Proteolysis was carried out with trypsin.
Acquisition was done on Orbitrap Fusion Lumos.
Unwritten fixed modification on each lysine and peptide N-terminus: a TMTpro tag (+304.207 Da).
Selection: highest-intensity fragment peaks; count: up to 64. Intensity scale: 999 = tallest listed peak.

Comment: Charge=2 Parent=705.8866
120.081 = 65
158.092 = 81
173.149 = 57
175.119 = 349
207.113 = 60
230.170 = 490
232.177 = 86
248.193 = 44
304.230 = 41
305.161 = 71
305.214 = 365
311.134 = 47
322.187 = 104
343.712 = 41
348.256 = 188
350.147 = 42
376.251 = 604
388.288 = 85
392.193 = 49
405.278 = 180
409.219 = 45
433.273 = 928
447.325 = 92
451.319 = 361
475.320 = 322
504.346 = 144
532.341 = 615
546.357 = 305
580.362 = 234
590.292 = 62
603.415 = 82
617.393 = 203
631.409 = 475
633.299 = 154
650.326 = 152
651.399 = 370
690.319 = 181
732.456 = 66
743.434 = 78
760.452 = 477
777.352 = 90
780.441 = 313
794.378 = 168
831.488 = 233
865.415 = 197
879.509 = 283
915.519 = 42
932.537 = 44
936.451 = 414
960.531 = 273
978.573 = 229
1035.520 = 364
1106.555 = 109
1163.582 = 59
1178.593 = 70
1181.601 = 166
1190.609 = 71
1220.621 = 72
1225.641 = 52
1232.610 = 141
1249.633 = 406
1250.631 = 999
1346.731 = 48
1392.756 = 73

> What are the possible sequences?
AVAASGPGSSFR
ID confidence: 99%

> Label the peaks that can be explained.
376.251  b1
936.451  y10
305.214  cleaved tag
1035.520  y11
175.119  y1
475.320  b2
546.357  b3
617.393  b4
865.415  y9
348.256  a1
690.319  y7-NH3
794.378  y8
633.299  y6-NH3
650.326  y6
322.187  y2
447.325  a2
777.352  y8-NH3
158.092  y1-NH3
743.434  b6-H2O
305.161  y2-NH3
120.081  imm. F
392.193  y3-NH3
409.219  y3
915.519  b8

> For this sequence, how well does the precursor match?
The calculated m/z equals 705.8867; accordingly, the error equals -0.1 ppm.

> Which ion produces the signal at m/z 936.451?
The signal at m/z 936.451 corresponds to y10, namely the last 10 residues (AASGPGSSFR), charge 1+.

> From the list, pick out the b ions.
b1, b2, b3, b4 and b8.